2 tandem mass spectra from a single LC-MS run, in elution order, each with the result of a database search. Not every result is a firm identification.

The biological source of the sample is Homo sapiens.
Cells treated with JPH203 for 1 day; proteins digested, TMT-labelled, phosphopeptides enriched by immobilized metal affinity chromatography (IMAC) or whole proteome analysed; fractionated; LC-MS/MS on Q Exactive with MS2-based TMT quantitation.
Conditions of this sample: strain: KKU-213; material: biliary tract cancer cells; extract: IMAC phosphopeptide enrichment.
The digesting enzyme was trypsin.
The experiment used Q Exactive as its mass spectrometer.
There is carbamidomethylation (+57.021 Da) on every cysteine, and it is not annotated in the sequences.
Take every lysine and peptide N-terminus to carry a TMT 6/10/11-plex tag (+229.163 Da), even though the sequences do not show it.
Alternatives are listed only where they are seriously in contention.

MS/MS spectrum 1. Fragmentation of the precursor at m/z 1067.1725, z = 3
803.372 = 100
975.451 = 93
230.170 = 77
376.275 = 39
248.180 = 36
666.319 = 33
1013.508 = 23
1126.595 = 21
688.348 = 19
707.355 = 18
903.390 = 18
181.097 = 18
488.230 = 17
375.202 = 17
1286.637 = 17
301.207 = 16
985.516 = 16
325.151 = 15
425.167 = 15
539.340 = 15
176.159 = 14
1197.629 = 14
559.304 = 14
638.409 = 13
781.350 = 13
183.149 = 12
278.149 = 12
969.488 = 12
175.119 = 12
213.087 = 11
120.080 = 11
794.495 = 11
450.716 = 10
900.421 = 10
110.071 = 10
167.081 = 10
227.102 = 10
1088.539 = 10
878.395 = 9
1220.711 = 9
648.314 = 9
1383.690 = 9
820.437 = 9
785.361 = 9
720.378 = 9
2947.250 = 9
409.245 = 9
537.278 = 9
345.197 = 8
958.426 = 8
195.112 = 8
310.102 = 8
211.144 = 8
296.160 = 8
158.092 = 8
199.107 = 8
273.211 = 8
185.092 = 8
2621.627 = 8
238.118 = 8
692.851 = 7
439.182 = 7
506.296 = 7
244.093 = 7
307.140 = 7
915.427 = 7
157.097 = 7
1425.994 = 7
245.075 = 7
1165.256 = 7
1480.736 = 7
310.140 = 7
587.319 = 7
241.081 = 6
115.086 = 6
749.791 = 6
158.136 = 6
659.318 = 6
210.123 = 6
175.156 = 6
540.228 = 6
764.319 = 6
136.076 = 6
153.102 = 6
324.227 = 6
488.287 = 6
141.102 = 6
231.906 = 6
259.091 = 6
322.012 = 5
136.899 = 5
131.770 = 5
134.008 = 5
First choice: unidentified
Observed mass: 3198.496 Da

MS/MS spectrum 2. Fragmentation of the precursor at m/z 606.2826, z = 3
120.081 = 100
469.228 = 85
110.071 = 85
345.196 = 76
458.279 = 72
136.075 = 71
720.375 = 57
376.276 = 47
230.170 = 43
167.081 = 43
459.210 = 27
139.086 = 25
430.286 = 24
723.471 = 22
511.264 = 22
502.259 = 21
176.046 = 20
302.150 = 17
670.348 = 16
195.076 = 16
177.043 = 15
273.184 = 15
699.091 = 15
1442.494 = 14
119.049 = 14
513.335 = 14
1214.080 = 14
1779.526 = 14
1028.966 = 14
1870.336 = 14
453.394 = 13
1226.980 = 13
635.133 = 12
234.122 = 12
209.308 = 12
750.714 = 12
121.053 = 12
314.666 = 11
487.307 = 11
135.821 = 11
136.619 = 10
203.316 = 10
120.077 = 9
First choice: no peptide assigned
Observed mass: 1815.826 Da